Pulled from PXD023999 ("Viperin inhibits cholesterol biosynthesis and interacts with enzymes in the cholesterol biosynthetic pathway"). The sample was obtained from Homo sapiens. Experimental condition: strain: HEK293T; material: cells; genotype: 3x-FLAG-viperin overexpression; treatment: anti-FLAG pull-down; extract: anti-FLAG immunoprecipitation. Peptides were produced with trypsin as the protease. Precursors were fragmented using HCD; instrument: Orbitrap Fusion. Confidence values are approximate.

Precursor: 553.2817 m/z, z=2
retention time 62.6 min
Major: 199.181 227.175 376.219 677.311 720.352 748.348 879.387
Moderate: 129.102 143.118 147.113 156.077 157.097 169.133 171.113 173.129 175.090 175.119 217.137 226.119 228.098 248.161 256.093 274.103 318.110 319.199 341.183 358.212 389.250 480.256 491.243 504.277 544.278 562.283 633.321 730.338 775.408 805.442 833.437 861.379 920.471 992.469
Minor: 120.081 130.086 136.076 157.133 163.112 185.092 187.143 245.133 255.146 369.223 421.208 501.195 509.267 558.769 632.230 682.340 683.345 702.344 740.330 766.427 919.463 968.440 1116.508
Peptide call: ILMADADGATK [0.99]
Mods: none
From protein: Dolichyl-phosphate beta-glucosyltransferase (ALG5, Q9Y673)
Residues: 159-169
Species: Homo sapiens
Order not shown by the fragments: none
Assigned peaks:
147.11,y1+
248.16,y2+
319.20,y3+
376.22,y4+
491.24,y5+
562.28,y6+
677.31,y7+
748.35,y8+
879.39,y9+
992.47,y10+
227.18,b2+
358.21,b3+
544.28,b5+
730.34,b7+
129.10,y1-H2O+
130.09,y1-NH3+
861.38,y9-H2O+
199.18,a2+
702.34,a7+
217.14,LM-CO internal
245.13,LM internal
318.11,MAD internal
Further peaks fit a co-eluting peptide: DGTISEDTIR [z=2] - y1+ 175.12, b3+ 274.10, y3+ 389.25, y4+ 504.28, y5+ 633.32, y6+ 720.35, y7+ 833.44